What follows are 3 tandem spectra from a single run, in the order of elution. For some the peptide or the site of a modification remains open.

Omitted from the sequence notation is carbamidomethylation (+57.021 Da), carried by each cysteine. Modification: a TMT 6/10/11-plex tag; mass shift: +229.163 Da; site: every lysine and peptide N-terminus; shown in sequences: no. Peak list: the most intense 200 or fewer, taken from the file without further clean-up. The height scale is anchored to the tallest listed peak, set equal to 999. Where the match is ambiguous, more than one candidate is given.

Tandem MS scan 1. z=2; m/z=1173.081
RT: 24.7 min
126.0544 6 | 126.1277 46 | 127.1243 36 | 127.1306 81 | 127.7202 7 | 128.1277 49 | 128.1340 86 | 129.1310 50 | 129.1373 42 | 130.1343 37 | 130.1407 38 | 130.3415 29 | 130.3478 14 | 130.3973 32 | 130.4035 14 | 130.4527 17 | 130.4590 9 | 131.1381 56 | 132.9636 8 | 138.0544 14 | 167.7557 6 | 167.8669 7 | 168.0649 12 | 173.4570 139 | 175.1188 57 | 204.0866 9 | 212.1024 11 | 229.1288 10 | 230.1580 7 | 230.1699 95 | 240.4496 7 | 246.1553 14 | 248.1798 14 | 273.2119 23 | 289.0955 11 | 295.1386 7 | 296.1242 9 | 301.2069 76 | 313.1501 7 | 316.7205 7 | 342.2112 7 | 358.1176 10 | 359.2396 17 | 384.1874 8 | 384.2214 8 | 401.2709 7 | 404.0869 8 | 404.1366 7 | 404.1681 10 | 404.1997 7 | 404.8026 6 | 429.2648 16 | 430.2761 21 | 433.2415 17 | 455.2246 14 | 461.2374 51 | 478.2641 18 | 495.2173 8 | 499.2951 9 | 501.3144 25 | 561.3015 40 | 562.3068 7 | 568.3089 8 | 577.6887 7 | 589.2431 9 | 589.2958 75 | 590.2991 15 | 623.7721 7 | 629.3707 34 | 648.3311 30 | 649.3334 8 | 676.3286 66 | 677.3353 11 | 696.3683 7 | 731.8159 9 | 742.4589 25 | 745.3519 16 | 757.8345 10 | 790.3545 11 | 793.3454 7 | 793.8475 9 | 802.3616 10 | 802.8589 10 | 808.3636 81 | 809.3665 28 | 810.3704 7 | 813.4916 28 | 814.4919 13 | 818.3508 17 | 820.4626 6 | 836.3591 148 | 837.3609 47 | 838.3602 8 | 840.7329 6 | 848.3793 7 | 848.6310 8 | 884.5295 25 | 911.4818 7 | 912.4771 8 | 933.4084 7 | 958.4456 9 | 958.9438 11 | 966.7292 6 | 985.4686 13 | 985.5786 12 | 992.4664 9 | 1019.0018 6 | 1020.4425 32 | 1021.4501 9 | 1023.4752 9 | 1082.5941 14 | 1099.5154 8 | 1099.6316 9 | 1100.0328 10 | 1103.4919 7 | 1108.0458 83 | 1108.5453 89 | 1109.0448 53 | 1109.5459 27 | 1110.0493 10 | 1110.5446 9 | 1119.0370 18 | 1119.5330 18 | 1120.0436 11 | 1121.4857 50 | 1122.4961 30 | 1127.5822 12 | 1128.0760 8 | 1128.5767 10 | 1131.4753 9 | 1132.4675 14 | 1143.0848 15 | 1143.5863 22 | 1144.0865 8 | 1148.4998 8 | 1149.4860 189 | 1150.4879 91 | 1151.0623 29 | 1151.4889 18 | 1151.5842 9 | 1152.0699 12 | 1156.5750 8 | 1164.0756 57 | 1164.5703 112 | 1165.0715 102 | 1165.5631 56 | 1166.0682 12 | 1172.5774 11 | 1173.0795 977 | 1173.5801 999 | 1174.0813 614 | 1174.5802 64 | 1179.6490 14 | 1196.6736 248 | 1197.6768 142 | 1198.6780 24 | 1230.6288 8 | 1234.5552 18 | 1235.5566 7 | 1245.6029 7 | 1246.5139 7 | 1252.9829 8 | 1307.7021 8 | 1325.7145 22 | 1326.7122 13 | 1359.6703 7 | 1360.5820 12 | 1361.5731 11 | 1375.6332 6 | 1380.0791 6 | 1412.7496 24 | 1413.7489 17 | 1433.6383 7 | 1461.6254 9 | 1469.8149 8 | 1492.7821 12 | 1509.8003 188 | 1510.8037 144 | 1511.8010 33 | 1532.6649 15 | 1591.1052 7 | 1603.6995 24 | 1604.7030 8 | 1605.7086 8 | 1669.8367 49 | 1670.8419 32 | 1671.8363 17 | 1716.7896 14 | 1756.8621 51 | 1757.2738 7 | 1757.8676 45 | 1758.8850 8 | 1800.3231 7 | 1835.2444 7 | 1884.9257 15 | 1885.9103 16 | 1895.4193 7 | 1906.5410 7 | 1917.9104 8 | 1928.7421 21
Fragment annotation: [(175.1188, "y1 +R"), (246.1553, "y2 +A"), (359.2396, "y3 +L"), (430.2761, "y4 +A"), (501.3144, "y5 +A"), (629.3707, "y6 +Q"), (742.4589, "y7 +L"), (813.4916, "y8 +A"), (884.5295, "y9 +A"), (985.5786, "y10 +T"), (1196.6736, "y12 +PN"), (1325.7145, "y13 +E"), (1412.7496, "y14 +S"), (1509.8003, "y15 +P"), (1669.8367, "y16 +C"), (1756.8621, "y17 +S"), (1884.9257, "y18 +Q"), (301.2069, "b1 +A"), (461.2374, "b2 +C"), (589.2958, "b3 +Q"), (676.3286, "b4 +S"), (836.3591, "b5 +C"), (933.4084, "b6 +P"), (1020.4425, "b7 +S"), (1149.4860, "b8 +E"), (1360.5820, "b10 +PN"), (1461.6254, "b11 +T"), (1532.6649, "b12 +A"), (1603.6995, "b13 +A"), (1716.7896, "b14 +L"), (229.1288, "y2-NH3"), (342.2112, "y3-NH3"), (1082.5941, "y11-NH3"), (1179.6490, "y12-NH3"), (1307.7021, "y13-H2O"), (1492.7821, "y15-NH3"), (818.3508, "b5-H2O"), (1131.4753, "b8-H2O"), (1132.4675, "b8-NH3"), (273.2119, "a1"), (433.2415, "a2"), (561.3015, "a3"), (648.3311, "a4"), (808.3636, "a5"), (1121.4857, "a8"), (1433.6383, "a11"), (1164.0756, "p-H2O(2+)"), (1164.5703, "p-NH3(2+)"), (1173.0795, "p(2+)"), (212.1024, "PN internal"), (289.0955, "CQ internal"), (295.1386, "PNT-H2O internal"), (313.1501, "PNT internal"), (384.1874, "PNTA internal"), (384.2214, "AALQ internal"), (455.2246, "PNTAA internal"), (568.3089, "PNTAAL internal"), (230.1699, "intact tag"), (126.1277, "reporter ion"), (127.1243, "reporter ion"), (127.1306, "reporter ion"), (128.1277, "reporter ion"), (128.1340, "reporter ion"), (129.1310, "reporter ion"), (129.1373, "reporter ion"), (130.1343, "reporter ion"), (130.1407, "reporter ion"), (131.1381, "reporter ion"), (562.3068, "a3+i"), (590.2991, "b3+i"), (649.3334, "a4+i"), (677.3353, "b4+i"), (809.3665, "a5+i"), (810.3704, "a5+2i"), (814.4919, "y8+i"), (837.3609, "b5+i"), (838.3602, "b5+2i"), (1021.4501, "b7+i"), (1122.4961, "a8+i"), (1150.4879, "b8+i"), (1151.4889, "b8+2i"), (1165.0715, "p-NH3(2+)+i"), (1165.5631, "p-NH3(2+)+2i"), (1166.0682, "p-NH3(2+)+3i"), (1173.5801, "p(2+)+i"), (1174.0813, "p(2+)+2i"), (1174.5802, "p(2+)+3i"), (1197.6768, "y12+i"), (1198.6780, "y12+2i"), (1326.7122, "y13+i"), (1413.7489, "y14+i"), (1510.8037, "y15+i"), (1511.8010, "y15+2i"), (1604.7030, "b13+i"), (1605.7086, "b13+2i"), (1670.8419, "y16+i"), (1671.8363, "y16+2i"), (1757.8676, "y17+i"), (1758.8850, "y17+2i")]
Top candidate: ACQSCPSEPNTAALQAALAR - 99%
PTMs: only the fixed ones | Intensity explained: 82% | Backbone bonds with an ion: 18 of 19 | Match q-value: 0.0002

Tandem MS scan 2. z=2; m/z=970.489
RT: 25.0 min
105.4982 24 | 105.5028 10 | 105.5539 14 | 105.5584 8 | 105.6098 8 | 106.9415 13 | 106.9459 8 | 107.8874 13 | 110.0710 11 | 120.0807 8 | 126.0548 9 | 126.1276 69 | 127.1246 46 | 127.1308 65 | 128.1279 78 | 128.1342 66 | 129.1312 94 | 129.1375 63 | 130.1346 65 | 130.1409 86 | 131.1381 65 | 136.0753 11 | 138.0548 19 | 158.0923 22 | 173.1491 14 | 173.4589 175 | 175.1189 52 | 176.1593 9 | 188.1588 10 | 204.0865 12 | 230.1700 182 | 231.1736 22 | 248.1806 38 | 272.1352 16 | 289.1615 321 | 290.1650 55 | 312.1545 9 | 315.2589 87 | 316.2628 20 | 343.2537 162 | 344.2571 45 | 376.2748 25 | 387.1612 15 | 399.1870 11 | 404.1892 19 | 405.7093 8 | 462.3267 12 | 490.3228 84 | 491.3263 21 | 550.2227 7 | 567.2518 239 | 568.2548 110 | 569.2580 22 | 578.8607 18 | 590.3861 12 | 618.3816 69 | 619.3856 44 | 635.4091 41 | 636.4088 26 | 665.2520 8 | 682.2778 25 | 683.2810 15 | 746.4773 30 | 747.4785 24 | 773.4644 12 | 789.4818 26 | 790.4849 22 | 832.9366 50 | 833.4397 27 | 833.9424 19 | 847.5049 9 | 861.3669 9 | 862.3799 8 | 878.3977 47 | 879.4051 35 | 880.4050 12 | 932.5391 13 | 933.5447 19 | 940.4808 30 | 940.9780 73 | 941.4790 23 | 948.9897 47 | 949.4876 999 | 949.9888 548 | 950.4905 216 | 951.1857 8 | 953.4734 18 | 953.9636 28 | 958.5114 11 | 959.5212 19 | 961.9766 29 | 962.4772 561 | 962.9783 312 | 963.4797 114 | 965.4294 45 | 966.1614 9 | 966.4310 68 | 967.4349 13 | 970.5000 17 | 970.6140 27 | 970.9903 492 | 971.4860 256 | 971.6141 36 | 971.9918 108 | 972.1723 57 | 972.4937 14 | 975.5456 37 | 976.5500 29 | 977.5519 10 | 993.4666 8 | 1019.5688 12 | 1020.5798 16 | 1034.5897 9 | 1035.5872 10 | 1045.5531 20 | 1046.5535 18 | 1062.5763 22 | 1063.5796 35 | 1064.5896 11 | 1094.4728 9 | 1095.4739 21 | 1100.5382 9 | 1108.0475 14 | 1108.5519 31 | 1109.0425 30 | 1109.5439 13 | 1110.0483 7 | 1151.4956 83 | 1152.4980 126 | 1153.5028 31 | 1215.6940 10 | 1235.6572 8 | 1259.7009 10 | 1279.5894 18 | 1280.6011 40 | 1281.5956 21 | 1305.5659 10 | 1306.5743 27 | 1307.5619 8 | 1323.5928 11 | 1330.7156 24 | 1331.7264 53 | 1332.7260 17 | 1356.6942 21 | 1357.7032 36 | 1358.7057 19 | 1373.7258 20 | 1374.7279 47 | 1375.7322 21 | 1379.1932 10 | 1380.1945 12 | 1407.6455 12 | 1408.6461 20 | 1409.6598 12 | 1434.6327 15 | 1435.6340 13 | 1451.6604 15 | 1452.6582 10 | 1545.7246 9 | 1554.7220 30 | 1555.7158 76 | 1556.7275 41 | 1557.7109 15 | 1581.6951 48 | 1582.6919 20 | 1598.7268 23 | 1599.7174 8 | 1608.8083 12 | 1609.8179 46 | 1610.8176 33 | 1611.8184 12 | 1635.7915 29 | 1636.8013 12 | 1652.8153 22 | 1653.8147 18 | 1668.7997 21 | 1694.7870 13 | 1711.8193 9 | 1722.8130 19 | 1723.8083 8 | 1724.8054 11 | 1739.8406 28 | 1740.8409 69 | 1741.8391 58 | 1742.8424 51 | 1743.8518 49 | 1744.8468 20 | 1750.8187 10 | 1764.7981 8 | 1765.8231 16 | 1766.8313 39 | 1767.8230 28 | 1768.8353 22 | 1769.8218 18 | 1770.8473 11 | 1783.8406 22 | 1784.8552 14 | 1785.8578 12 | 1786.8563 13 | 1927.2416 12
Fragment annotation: nothing assigned
Top candidate: unidentified

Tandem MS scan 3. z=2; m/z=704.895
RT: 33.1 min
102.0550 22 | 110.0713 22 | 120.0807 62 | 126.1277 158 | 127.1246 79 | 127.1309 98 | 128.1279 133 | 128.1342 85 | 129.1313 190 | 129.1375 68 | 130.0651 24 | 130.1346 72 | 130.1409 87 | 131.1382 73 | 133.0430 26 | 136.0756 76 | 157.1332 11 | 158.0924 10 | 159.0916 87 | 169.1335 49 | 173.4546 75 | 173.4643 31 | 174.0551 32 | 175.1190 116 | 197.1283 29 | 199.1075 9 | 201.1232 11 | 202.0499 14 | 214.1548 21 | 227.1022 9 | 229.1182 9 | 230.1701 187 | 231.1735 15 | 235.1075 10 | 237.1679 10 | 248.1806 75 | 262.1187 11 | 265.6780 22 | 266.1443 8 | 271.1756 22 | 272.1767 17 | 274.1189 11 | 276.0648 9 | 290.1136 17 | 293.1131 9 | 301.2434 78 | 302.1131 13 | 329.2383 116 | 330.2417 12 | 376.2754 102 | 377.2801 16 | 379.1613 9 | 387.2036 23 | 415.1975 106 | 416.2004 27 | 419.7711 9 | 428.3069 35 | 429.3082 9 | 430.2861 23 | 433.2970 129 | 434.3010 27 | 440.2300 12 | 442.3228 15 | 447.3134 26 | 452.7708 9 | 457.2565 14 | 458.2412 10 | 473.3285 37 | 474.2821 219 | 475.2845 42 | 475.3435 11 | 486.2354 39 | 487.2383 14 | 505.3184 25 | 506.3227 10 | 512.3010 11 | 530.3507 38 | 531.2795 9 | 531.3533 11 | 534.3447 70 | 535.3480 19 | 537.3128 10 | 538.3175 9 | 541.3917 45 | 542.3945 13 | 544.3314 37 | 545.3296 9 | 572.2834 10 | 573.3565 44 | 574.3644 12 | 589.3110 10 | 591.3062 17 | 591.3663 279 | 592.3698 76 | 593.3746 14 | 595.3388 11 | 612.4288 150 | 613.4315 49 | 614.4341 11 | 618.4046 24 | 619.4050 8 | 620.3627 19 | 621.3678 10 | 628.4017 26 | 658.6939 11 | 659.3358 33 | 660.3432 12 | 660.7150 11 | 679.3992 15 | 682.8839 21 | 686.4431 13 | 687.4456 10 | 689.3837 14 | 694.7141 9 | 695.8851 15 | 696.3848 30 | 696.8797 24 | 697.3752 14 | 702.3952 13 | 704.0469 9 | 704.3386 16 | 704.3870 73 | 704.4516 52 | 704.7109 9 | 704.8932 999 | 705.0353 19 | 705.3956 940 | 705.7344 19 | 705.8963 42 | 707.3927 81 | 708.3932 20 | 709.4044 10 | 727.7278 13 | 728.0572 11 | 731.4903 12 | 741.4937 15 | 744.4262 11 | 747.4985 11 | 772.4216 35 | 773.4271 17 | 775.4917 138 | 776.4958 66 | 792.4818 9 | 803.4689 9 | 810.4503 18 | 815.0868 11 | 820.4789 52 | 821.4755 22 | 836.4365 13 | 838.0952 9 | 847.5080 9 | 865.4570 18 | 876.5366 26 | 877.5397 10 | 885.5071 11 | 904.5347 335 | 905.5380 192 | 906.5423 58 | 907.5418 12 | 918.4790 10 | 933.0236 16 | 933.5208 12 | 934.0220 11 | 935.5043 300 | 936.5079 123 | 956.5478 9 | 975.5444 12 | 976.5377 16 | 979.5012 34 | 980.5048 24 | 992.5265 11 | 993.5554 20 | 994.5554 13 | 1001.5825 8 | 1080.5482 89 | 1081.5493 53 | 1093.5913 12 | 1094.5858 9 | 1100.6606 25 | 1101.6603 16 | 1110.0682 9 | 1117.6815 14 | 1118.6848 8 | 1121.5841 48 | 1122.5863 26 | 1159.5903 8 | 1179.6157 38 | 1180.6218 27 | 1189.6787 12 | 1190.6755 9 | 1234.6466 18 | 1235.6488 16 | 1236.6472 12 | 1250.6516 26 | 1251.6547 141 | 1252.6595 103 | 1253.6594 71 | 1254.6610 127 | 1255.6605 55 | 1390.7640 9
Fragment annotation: [(175.1190, "y1 +R"), (474.2821, "y3 +WI"), (589.3110, "y4 +D"), (702.3952, "y5 +L"), (865.4570, "y6 +Y"), (979.5012, "y7 +N"), (1080.5482, "y8 +T"), (329.2383, "b1 +V"), (430.2861, "b2 +T"), (544.3314, "b3 +N"), (707.3927, "b4 +Y"), (820.4789, "b5 +L"), (935.5043, "b6 +D"), (1121.5841, "b7 +W"), (158.0924, "y1-NH3"), (271.1756, "y2-NH3"), (457.2565, "y3-NH3"), (572.2834, "y4-NH3"), (689.3837, "b4-H2O"), (918.4790, "b6-NH3"), (301.2434, "a1"), (679.3992, "a4"), (792.4818, "a5"), (1093.5913, "a7"), (695.8851, "p-H2O(2+)"), (696.3848, "p-NH3(2+)"), (704.8932, "p(2+)"), (379.1613, "TNY internal"), (415.1975, "LDW internal"), (136.0756, "imm(Y)"), (159.0916, "imm(W)"), (230.1701, "intact tag"), (126.1277, "reporter ion"), (127.1246, "reporter ion"), (127.1309, "reporter ion"), (128.1279, "reporter ion"), (128.1342, "reporter ion"), (129.1313, "reporter ion"), (129.1375, "reporter ion"), (130.1346, "reporter ion"), (130.1409, "reporter ion"), (131.1382, "reporter ion"), (231.1735, "intact tag+i"), (330.2417, "b1+i"), (416.2004, "LDW internal+i"), (475.2845, "y3+i"), (545.3296, "b3+i"), (705.3956, "p(2+)+i"), (705.8963, "p(2+)+2i"), (708.3932, "b4+i"), (821.4755, "b5+i"), (936.5079, "b6+i"), (980.5048, "y7+i"), (1081.5493, "y8+i"), (1094.5858, "a7+i"), (1122.5863, "b7+i")]
Top candidate: VTNYLDWIR - 99%
PTMs: only the fixed ones | Intensity explained: 54% | Backbone bonds with an ion: 8 of 8 | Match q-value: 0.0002

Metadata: Organism(s): Homo sapiens. Recorded for this sample: material: sperm from semen; clinical group: normal. Enzymatic digestion was performed using trypsin. The peptide ions were fragmented by HCD; the mass spectrometer was Orbitrap Fusion.